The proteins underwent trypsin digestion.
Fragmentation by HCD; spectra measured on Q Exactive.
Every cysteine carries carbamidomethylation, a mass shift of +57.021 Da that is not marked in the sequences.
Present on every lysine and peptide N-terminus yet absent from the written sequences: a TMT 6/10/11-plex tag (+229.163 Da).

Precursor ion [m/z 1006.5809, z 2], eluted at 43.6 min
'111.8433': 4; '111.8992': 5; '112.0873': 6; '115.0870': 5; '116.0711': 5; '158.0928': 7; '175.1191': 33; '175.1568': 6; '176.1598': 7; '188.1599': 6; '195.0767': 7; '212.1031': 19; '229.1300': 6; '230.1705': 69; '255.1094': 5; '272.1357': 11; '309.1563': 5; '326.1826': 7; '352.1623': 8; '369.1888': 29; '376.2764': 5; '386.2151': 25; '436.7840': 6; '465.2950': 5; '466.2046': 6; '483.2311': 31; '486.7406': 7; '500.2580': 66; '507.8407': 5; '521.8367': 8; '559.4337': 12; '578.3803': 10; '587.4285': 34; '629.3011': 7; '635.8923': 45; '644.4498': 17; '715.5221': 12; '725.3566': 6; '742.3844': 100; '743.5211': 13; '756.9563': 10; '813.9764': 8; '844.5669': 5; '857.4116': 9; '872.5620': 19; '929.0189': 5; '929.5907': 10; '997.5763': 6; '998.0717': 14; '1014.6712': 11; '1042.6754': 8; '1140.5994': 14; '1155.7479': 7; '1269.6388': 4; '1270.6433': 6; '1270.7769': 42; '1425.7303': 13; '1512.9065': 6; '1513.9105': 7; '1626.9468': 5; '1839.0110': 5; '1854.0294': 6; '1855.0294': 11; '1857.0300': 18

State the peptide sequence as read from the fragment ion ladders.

Precursor neutral mass is 2011.147 Da (m/z 1006.5809, charge state 2+).

y fragments, read from the C-terminus, starting with one water and one proton (19.018):
y1 175.1191: +156.1013 = R
y3 386.2151: +211.0960 = maybe N + P; order not shown
y4 500.2580: +114.0429 = N
y5 629.3011: +129.0431 = E
y6 742.3844: +113.0833 = L/I
y7 857.4116: +115.0272 = D
y? 1140.5994: +283.1878 = an unresolved gap
y? 1269.6388: +129.0394 = E
y? 1425.7303: +156.0915 = maybe R, or G + V; order not shown
From the last y ion to the whole peptide (MH+): 586.42 = K(+229.16) with the terminal +229.16

Reading from the N-terminal end, the b series starts at a proton (1.007):
b1 587.4285: +586.4212 = K(+229.16) with the terminal +229.16
b2 644.4498: +57.0213 = G
b3 743.5211: +99.0713 = V
b4 872.5620: +129.0409 = E
b5 929.5907: +57.0287 = G
b6 1042.6754: +113.0847 = L/I
b7 1155.7479: +113.0725 = L/I
b8 1270.7769: +115.0290 = D
b10 1512.9065: +242.1296 = maybe E + L/I; order not shown
b11 1626.9468: +114.0403 = N
End of the b ladder to MH+ - H2O: 367.20 = an unresolved gap

These steps get as far as KGVEGLLDLEN[gap 211.0960]R, leaving the gaps open. L = Leu or Ile.

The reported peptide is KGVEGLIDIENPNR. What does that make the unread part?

211.0960 Da is PN, whose residues add up to 211.096.
The whole peptide comes to 2011.147 Da, against 2011.147 measured.

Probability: 0.99
Fragment assignments:
112.0873  Imm-R-NH3
158.0928  y1-NH3
175.1191  y1
212.1031  NP internal
230.1705  whole tag
272.1357  y2-NH3
369.1888  y3-NH3
386.2151  y3
483.2311  y4-NH3
500.2580  y4
559.4337  a1
578.3803  b7^2
587.4285  b1
629.3011  y5
635.8923  b8^2
644.4498  b2
715.5221  a3
725.3566  y6-NH3
742.3844  y6
743.5211  b3
756.9563  b10^2
813.9764  b11^2
844.5669  a4
857.4116  y7
872.5620  b4
929.5907  b5
997.5763  p-H2O^2
998.0717  p-NH3^2
1014.6712  a6
1042.6754  b6
1140.5994  y10
1155.7479  b7
1269.6388  y11
1270.6433  y11 isotope
1270.7769  b8
1425.7303  y13
1512.9065  b10
1513.9105  b10 isotope
1626.9468  b11